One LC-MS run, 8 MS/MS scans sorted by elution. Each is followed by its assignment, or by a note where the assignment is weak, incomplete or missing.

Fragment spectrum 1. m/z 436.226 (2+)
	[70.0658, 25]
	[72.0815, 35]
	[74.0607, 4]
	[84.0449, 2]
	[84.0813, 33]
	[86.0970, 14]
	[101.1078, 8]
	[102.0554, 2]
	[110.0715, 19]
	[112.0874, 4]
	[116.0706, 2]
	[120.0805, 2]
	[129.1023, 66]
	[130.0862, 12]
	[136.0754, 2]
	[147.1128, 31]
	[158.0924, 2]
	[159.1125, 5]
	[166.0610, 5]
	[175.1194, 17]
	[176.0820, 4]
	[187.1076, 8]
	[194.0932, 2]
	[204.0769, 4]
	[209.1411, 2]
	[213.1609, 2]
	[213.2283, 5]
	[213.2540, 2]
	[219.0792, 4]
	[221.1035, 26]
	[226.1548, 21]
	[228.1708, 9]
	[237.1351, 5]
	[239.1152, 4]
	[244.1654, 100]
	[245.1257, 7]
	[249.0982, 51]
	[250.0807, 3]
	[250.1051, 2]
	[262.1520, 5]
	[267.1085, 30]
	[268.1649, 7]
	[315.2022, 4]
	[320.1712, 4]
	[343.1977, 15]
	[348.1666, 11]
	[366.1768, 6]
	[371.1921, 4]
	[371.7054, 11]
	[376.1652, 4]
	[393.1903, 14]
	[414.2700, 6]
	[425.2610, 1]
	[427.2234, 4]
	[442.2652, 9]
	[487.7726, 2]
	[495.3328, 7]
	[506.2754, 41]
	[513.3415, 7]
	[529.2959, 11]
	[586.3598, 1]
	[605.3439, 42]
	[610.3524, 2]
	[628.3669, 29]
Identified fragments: 175.1194 = y1 +R, 262.1520 = y2 +S, 393.1903 = y3 +M, 506.2754 = y4 +L, 605.3439 = y5 +V, 371.7054 = y6²⁺ +H, 267.1085 = b2 +EH, 366.1768 = b3 +V, 158.0924 = y1-NH3, 245.1257 = y2-NH3, 376.1652 = y3-NH3, 249.0982 = b2-H2O, 348.1666 = b3-H2O, 102.0554 = a1, 239.1152 = a2, 427.2234 = prec-H2O²⁺, 72.0815 = immonium V, 84.0449 = immonium E-H2O, 86.0970 = immonium L/I, 110.0715 = immonium H, 112.0874 = immonium R-NH3
Candidate: EHVLMSR [0.98]
PTMs: none; Calculated mass: 870.4382 Da; Explained intensity: 39%; From protein: Peptidase M20 dimerisation domain-containing protein (DPMN_000796, A0A9D4RS62); Observed mass: 870.437 Da; Order taken from the database: none

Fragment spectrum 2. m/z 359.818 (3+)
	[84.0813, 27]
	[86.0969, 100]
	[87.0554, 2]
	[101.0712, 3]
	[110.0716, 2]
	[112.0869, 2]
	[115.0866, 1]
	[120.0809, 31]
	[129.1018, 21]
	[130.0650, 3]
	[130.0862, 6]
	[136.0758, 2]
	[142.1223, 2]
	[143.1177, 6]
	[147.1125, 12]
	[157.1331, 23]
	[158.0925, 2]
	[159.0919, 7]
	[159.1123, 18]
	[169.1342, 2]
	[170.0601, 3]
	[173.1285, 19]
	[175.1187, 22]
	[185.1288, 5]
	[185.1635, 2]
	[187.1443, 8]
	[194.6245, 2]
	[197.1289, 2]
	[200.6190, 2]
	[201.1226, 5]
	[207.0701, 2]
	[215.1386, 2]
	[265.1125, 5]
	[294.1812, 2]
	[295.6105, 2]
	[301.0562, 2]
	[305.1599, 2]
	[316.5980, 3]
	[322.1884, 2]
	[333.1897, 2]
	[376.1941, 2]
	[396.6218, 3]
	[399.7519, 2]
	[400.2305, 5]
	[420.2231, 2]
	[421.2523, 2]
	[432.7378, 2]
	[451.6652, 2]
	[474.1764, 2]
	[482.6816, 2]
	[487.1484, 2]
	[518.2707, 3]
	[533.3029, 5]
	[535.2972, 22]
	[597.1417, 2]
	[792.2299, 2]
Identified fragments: -
Candidate: not identified
Observed mass: 1076.432 Da

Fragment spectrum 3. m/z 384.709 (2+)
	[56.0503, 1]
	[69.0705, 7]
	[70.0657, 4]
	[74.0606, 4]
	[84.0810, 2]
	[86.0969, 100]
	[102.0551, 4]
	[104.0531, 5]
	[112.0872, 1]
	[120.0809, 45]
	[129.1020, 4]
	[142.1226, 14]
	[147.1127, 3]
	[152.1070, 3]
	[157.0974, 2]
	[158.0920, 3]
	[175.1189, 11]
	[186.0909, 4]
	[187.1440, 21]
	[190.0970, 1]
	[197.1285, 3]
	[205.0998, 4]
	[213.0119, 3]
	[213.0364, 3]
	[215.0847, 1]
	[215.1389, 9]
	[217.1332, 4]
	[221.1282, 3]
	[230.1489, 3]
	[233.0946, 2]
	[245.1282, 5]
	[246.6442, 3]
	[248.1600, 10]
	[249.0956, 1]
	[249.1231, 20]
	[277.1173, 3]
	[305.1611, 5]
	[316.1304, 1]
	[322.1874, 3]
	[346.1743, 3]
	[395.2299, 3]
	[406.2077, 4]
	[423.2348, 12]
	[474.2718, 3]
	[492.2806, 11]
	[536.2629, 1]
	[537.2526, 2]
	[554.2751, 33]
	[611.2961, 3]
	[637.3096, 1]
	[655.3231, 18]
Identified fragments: 175.1189 = y1 +R, 554.2751 = y5, 655.3231 = y6 +T, 215.1389 = b2 +LT, 423.2348 = b4 +AH, 158.0920 = y1-NH3, 537.2526 = y5-NH3, 637.3096 = y6-H2O, 197.1285 = b2-H2O, 187.1440 = a2, 74.0606 = immonium T, 86.0969 = immonium L/I, 112.0872 = immonium R-NH3
Candidate: LTAHNGR [0.60]
Observed mass: 767.403 Da

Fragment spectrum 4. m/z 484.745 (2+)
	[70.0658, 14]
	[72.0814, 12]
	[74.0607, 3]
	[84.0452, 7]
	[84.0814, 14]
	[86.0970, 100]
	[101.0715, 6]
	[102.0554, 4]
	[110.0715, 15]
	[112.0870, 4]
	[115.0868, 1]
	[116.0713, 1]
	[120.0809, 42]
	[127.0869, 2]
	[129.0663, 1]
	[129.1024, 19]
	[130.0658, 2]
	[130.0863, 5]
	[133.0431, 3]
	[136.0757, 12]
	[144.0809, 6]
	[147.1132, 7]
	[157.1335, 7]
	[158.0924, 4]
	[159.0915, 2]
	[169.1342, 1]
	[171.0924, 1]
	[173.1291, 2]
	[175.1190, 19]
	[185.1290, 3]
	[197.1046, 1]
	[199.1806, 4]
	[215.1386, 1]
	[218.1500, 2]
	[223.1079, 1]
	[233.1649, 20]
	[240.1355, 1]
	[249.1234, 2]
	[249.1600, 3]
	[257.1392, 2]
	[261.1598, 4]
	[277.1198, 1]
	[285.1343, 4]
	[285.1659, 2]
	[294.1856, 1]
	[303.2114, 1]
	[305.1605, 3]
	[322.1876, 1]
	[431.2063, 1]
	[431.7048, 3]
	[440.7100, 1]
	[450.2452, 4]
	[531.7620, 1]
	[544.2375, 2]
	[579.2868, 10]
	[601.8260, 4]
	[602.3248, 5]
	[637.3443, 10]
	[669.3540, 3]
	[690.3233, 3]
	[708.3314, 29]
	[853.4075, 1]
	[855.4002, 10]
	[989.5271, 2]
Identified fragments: 175.1190 = y1 +R, 322.1876 = y2 +F, 450.2452 = y3 +Q, 579.2868 = y4 +E, 708.3314 = y5 +E, 855.4002 = y6 +F, 261.1598 = b2 +LF, 158.0924 = y1-NH3, 305.1605 = y2-NH3, 690.3233 = y5-H2O, 233.1649 = a2, 249.1234 = int FE-CO, 277.1198 = int FE, 84.0452 = immonium E-H2O, 86.0970 = immonium L/I, 101.0715 = immonium Q, 102.0554 = immonium E, 112.0870 = immonium R-NH3, 120.0809 = immonium F
Candidate: LFEEQFR [0.95]
PTMs: none; Calculated mass: 967.4763 Da; Explained intensity: 59%; Observed mass: 967.475 Da; Order taken from the database: none

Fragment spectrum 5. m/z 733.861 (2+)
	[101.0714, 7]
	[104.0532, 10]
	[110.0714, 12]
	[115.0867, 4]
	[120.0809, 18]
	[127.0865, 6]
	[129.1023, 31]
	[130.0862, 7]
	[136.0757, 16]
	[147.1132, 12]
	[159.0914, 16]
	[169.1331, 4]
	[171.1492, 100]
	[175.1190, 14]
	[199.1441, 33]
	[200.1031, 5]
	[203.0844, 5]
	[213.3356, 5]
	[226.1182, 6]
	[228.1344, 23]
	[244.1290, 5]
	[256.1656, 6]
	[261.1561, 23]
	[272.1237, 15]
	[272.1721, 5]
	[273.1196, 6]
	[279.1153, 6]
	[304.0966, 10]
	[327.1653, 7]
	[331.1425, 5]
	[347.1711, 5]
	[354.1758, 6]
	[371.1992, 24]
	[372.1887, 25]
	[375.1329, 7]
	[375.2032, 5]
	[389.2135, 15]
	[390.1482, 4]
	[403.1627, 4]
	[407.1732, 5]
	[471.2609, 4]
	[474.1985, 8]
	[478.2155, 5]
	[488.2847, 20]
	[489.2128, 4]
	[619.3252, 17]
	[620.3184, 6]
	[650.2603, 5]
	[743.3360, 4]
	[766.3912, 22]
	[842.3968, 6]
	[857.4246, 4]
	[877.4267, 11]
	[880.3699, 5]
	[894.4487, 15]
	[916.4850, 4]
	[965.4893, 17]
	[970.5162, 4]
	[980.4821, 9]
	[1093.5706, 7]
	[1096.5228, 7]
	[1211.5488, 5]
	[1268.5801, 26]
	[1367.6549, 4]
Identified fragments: -
Candidate: no confident match
Observed mass: 1465.707 Da

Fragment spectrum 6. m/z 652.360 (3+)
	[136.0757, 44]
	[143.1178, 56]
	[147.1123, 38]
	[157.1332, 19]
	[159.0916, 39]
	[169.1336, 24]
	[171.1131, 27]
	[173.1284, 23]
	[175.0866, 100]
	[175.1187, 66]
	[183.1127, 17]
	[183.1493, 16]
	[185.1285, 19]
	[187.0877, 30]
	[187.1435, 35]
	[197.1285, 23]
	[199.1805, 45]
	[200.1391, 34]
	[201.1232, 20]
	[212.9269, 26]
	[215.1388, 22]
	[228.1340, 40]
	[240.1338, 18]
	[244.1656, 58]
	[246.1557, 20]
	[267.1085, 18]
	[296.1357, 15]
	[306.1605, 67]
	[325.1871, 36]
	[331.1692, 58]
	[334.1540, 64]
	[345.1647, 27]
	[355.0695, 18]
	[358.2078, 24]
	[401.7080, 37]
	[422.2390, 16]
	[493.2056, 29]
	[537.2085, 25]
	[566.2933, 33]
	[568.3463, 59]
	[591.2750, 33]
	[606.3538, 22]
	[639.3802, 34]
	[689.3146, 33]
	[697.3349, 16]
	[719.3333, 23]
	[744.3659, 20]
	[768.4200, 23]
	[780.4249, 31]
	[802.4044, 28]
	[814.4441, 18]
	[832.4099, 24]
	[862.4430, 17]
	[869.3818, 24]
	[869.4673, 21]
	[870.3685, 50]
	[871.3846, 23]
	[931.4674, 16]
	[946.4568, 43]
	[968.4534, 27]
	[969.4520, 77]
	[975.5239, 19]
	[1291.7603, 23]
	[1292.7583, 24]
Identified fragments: 147.1123 = y1 +K, 244.1656 = y2 +P, 358.2078 = y3 +N, 568.3463 = y5 +PL, 639.3802 = y6 +A, 768.4200 = y7 +E, 869.4673 = y8 +T, 1291.7603 = y12, 171.1131 = b2 +VA, 143.1178 = a2, 1292.7583 = y12+i
Candidate: VAPEEHPVLLTEAPLNPK picked at isotope +1 [0.90]
PTMs: none; Calculated mass: 1953.0571 Da; Explained intensity: 19%; Observed mass: 1954.058 Da (M+1 peak); Order taken from the database: V1-A2, P3-H6, P7-L10, P14-L15

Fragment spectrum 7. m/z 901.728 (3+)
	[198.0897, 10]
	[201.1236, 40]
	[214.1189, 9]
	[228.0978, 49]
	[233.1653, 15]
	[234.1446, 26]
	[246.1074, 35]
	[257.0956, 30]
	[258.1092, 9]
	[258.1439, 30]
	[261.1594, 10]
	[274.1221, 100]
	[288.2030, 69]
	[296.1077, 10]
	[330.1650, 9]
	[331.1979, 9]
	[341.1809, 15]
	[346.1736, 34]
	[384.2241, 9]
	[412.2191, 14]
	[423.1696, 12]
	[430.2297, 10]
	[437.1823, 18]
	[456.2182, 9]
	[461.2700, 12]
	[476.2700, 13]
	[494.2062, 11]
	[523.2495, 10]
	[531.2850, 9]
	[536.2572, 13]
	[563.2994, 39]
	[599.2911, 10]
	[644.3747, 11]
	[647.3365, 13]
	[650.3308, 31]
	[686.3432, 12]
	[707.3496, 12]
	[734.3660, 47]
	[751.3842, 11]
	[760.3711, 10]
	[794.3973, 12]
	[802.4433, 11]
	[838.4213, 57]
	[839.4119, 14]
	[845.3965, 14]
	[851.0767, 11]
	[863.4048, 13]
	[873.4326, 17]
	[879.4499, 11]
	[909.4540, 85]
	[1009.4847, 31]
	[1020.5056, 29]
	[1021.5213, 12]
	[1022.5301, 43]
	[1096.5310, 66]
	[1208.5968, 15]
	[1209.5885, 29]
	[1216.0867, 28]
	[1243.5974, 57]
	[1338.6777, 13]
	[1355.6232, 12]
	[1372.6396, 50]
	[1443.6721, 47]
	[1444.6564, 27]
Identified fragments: -
Candidate: not identified
Observed mass: 2702.162 Da

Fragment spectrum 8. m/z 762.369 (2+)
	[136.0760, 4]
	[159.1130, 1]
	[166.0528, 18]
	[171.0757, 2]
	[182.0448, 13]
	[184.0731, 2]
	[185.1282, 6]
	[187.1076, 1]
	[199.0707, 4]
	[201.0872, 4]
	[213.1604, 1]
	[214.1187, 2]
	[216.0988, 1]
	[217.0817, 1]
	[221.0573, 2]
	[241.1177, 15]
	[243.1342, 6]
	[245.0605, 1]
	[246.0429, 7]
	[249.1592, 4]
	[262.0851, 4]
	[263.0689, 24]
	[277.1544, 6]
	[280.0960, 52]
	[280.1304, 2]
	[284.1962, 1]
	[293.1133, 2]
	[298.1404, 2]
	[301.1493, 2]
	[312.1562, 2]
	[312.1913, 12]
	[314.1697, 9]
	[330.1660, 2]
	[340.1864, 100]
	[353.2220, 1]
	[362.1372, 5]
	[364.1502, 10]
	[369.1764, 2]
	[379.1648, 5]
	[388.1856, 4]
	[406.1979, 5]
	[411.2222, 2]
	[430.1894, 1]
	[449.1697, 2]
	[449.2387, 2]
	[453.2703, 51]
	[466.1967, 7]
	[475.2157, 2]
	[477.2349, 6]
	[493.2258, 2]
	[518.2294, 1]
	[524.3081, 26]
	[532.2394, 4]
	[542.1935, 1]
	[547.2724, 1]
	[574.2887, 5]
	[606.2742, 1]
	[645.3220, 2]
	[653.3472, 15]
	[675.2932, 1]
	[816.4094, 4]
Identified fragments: -
Candidate: not identified
Observed mass: 1522.723 Da

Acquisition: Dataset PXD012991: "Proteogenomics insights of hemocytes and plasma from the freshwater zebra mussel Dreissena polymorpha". The sample under study is from Dreissena polymorpha. Proteogenomic study of zebra mussel hemolymph combining RNA-seq-derived protein databases with shotgun proteomics to discover immune proteins in hemocytes and plasma. Four hemolymph-derived protein samples were analysed. Digest: trypsin. Instrument: Q Exactive.